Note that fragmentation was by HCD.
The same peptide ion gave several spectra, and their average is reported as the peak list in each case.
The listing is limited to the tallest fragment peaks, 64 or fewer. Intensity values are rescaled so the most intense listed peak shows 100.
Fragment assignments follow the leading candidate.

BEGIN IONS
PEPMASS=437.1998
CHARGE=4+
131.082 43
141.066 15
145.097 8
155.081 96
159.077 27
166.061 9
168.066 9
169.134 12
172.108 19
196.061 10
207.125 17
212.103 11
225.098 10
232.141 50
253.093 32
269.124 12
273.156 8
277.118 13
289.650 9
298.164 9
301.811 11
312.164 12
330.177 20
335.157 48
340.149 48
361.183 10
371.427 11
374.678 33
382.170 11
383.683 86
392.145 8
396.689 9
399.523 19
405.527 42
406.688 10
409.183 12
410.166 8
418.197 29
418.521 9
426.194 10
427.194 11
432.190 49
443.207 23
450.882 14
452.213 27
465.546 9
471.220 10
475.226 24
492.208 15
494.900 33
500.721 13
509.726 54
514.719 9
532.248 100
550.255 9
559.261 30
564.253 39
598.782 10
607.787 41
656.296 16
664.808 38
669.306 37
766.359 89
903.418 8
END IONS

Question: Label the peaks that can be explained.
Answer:
y2 +GR	232.141
y3 +E	361.183
y5 +GG	475.226
y6 +G	532.248
y7 +H	669.306
y7++	335.157
y8 +P	766.359
y8++	383.683
y9 +H	903.418
y9++	452.213
y9+++	301.811
y10++ +D	509.726
y10+++	340.149
y11++ +V	559.261
b2 +GT	159.077
y8-H2O++	374.678
y9-H2O++	443.207
y10-H2O++	500.721
y11-H2O++	550.255
b2-H2O	141.066
b3-H2O	212.103
a2	131.082
int DH-CO	225.098
int DH	253.093
int NPVD	426.194

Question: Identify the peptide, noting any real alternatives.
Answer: GTAM(cam)NPVDHPHGGGEGR (90%); (cam)-GTAMNPVDHPHGGGEGR (5%)
The fragments leave the site open.

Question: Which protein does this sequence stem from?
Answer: Large ribosomal subunit protein uL2 (rplB, P60422), residues 222 to 238.